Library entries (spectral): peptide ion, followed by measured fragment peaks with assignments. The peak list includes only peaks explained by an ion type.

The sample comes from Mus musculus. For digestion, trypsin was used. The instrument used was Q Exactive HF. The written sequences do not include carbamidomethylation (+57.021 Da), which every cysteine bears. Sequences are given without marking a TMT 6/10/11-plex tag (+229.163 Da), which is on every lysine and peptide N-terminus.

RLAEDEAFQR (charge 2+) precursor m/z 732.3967
  101.072 -- 15 <imm Q>
  102.056 -- 7 <imm E>
  112.088 -- 20 <imm R-NH3>
  120.081 -- 84 <imm F>
  158.093 -- 20 <y1-NH3+>
  175.119 -- 100 <y1+>
  201.087 -- 6 <AE internal>
  230.171 -- 41 <tag ion>
  245.077 -- 9 <ED internal>
  276.135 -- 12 <FQ internal>
  286.152 -- 25 <y2-NH3+>
  303.177 -- 9 <y2+>
  316.114 -- 10 <AED internal>
  386.272 -- 30 <b1+>
  407.736 -- 51 <b5++>
  433.220 -- 8 <y3-NH3+>
  450.248 -- 6 <y3+>
  472.257 -- 41 <b6++>
  482.329 -- 12 <b2-NH3+>
  507.775 -- 25 <b7++>
  521.284 -- 44 <y4+>
  553.367 -- 17 <b3-NH3+>
  570.393 -- 5 <b3+>
  581.310 -- 8 <b8++>
  632.316 -- 9 <y5-H2O+>
  650.327 -- 81 <y5+>
  671.443 -- 8 <a4+>
  682.410 -- 17 <b4-NH3+>
  699.436 -- 14 <b4+>
  723.388 -- 3 <precursor-H2O++>
  723.882 -- 67 <precursor-NH3++>
  765.354 -- 13 <y6+>
  797.438 -- 45 <b5-NH3+>
  814.464 -- 83 <b5+>
  894.402 -- 8 <y7+>
  915.510 -- 9 <a6+>
  926.479 -- 24 <b6-NH3+>
  943.507 -- 31 <b6+>
  965.438 -- 19 <y8+>
  986.551 -- 14 <a7+>
  997.518 -- 18 <b7-NH3+>
  1014.543 -- 21 <b7+>
  1078.518 -- 32 <y9+>
  1133.620 -- 26 <a8+>
  1144.586 -- 6 <b8-NH3+>
  1161.614 -- 12 <b8+>
Reliability: very strong, 99%

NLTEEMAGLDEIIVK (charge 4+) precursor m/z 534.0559
  102.056 -- 26 <imm E>
  104.053 -- 24 <imm M>
  143.118 -- 8 <GL-CO internal>
  171.113 -- 5 <GL internal>
  197.129 -- 4 <LT-H2O internal>
  215.140 -- 3 <LT internal>
  227.177 -- 2 <II internal>
  229.119 -- 4 <LD internal>
  230.171 -- 26 <tag ion>
  243.135 -- 3 <EI internal>
  245.077 -- 22 <DE internal>
  259.092 -- 3 <EE internal>
  286.140 -- 10 <GLD internal>
  344.214 -- 38 <b1+>
  357.178 -- 4 <AGLD internal>
  358.161 -- 6 <LDE internal>
  376.276 -- 98 <y1+>
  429.303 -- 5 <a2+>
  457.299 -- 26 <b2+>
  457.331 -- 4 <y2-H2O+>
  475.345 -- 100 <y2+>
  540.336 -- 12 <b3-H2O+>
  558.345 -- 26 <b3+>
  588.429 -- 41 <y3+>
  659.394 -- 6 <y10++>
  669.378 -- 5 <b4-H2O+>
  687.389 -- 44 <b4+>
  788.434 -- 10 <y12++>
  816.432 -- 75 <b5+>
  929.459 -- 3 <b6-H2O+>
  947.470 -- 13 <b6+>
  1018.509 -- 5 <b7+>
  1075.532 -- 13 <b8+>
Reliability: very strong, 99%

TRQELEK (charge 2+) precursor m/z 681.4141
  102.056 -- 3 <imm E>
  112.088 -- 6 <imm R-NH3>
  230.171 -- 100 <tag ion>
  303.224 -- 4 <a1+>
  331.218 -- 14 <b1+>
  376.276 -- 27 <y1+>
  470.294 -- 4 <b2-NH3+>
  487.319 -- 10 <b2+>
  505.319 -- 8 <y2+>
  598.352 -- 4 <b3-NH3+>
  618.404 -- 9 <y3+>
  672.404 -- 6 <precursor-H2O++>
  672.899 -- 48 <precursor-NH3++>
  716.428 -- 7 <a4+>
  727.395 -- 14 <b4-NH3+>
  729.441 -- 4 <y4-H2O+>
  744.422 -- 9 <b4+>
  747.448 -- 5 <y4+>
  840.480 -- 8 <b5-NH3+>
  857.508 -- 4 <b5+>
  858.484 -- 4 <y5-NH3+>
  875.506 -- 6 <y5+>
  958.554 -- 7 <a6+>
  969.521 -- 8 <b6-NH3+>
  986.548 -- 12 <b6+>
Reliability: very strong, 99%

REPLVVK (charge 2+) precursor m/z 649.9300
  102.056 -- 3 <imm E>
  112.087 -- 6 <imm R-NH3>
  183.149 -- 4 <PL-CO internal>
  211.145 -- 8 <PL internal>
  230.170 -- 100 <tag ion>
  310.213 -- 7 <PLV internal>
  344.250 -- 56 <y4++>
  376.276 -- 53 <y1+>
  386.272 -- 38 <b1+>
  475.345 -- 25 <y2+>
  487.319 -- 14 <a2+>
  498.288 -- 25 <b2-NH3+>
  515.315 -- 18 <b2+>
  574.415 -- 13 <y3+>
  595.343 -- 7 <b3-NH3+>
  640.926 -- 4 <precursor-H2O++>
  641.420 -- 46 <precursor-NH3++>
  687.497 -- 4 <y4+>
  697.456 -- 7 <a4+>
  708.426 -- 21 <b4-NH3+>
  725.455 -- 4 <b4+>
  784.551 -- 31 <y5+>
  796.526 -- 9 <a5+>
  807.494 -- 21 <b5-NH3+>
  824.519 -- 8 <b5+>
  895.591 -- 14 <y6-H2O+>
  906.562 -- 8 <b6-NH3+>
  913.594 -- 9 <y6+>
  923.592 -- 9 <b6+>
Reliability: strong, 90%